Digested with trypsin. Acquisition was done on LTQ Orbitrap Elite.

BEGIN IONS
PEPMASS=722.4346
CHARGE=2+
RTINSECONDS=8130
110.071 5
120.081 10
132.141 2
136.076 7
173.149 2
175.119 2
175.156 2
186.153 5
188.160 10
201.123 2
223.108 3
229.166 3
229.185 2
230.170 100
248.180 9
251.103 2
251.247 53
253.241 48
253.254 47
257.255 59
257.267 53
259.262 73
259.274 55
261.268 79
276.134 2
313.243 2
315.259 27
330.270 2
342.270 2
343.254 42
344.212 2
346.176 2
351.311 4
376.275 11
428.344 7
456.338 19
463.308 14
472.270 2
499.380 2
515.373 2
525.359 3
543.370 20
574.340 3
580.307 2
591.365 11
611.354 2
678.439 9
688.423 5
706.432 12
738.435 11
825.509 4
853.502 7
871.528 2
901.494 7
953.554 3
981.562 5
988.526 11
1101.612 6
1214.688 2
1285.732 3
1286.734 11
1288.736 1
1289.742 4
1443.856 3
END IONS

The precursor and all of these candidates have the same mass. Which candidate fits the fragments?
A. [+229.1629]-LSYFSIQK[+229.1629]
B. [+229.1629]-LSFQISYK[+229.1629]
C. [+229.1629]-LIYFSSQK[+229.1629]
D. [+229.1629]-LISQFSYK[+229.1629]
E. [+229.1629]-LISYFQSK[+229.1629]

Option E: [+229.1629]-LISYFQSK[+229.1629]. In terms of matched b and y ions, the counts are 3 for A, 3 for B, 7 for C, 7 for D and 13 for E.

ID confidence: 0.99
What each peak is: 120.081 -> immonium F; 136.076 -> immonium Y; 230.170 -> intact tag; 315.259 -> a1+; 343.254 -> b1+; 376.275 -> y1+; 428.344 -> a2+; 456.338 -> b2+; 463.308 -> y2+; 515.373 -> a3+; 525.359 -> b3-H2O+; 543.370 -> b3+; 574.340 -> y3-NH3+; 591.365 -> y3+; 678.439 -> a4+; 688.423 -> b4-H2O+; 706.432 -> b4+; 738.435 -> y4+; 825.509 -> a5+; 853.502 -> b5+; 901.494 -> y5+; 981.562 -> b6+; 988.526 -> y6+; 1101.612 -> y7+; 1443.856 -> precursor+